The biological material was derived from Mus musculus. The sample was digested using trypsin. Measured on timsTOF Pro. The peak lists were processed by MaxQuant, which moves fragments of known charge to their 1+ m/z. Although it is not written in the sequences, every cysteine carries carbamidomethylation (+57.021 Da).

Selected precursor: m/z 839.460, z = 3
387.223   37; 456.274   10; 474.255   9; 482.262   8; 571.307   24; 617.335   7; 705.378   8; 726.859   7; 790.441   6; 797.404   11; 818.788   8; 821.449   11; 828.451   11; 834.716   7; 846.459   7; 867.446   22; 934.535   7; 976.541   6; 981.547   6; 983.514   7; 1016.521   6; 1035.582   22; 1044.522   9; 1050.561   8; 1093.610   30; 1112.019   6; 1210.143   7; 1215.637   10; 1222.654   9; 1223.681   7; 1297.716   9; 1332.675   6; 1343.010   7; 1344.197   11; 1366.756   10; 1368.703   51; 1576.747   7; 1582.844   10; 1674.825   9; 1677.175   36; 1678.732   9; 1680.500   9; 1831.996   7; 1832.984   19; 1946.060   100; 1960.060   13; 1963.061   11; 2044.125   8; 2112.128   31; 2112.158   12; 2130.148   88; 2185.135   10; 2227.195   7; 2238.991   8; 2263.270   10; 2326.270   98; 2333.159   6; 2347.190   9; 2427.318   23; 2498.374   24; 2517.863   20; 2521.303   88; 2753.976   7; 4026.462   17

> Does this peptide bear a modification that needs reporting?
Yes. What should be reported: oxidation on M12.

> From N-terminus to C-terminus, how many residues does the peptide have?
23 residues in total.

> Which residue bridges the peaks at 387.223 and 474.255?
The interval measures 87.032 and matches serine (S), residue mass 87.032.

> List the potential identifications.
RWLPAGDALLQM(ox)ITIHLPSPVTA 99%

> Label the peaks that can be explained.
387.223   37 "y4"; 456.274   10 "b3"; 474.255   9 "y5"; 482.262   8 "int. PSPVT"; 571.307   24 "y6"; 617.335   7 "unknown"; 705.378   8 "unknown"; 726.859   7 "unknown"; 790.441   6 "unknown"; 797.404   11 "unknown"; 818.788   8 "unknown"; 821.449   11 "y8"; 828.451   11 "unknown"; 834.716   7 "unknown"; 846.459   7 "unknown"; 867.446   22 "b8"; 934.535   7 "y9"; 976.541   6 "unknown"; 981.547   6 "unknown"; 983.514   7 "unknown"; 1016.521   6 "unknown"; 1035.582   22 "y10"; 1044.522   9 "unknown"; 1050.561   8 "unknown"; 1093.610   30 "b10"; 1112.019   6 "unknown"; 1210.143   7 "unknown"; 1215.637   10 "unknown"; 1222.654   9 "unknown"; 1223.681   7 "unknown"; 1297.716   9 "unknown"; 1332.675   6 "unknown"; 1343.010   7 "unknown"; 1344.197   11 "unknown"; 1366.756   10 "unknown"; 1368.703   51 "b12"; 1576.747   7 "unknown"; 1582.844   10 "b14"; 1674.825   9 "unknown"; 1677.175   36 "unknown"; 1678.732   9 "unknown"; 1680.500   9 "unknown"; 1831.996   7 "unknown"; 1832.984   19 "b16"; 1946.060   100 "b17"; 1960.060   13 "unknown"; 1963.061   11 "unknown"; 2044.125   8 "unknown"; 2112.128   31 "b19-H2O"; 2112.158   12 "unknown"; 2130.148   88 "b19"; 2185.135   10 "unknown"; 2227.195   7 "b20"; 2238.991   8 "unknown"; 2263.270   10 "unknown"; 2326.270   98 "b21"; 2333.159   6 "unknown"; 2347.190   9 "unknown"; 2427.318   23 "b22"; 2498.374   24 "unknown"; 2517.863   20 "unknown"; 2521.303   88 "unknown"; 2753.976   7 "unknown"; 4026.462   17 "unknown"

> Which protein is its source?
Elongation factor 2 (Eef2, P58252), residues 342 to 364.

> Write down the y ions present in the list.
y4, y5, y6, y8, y9 and y10.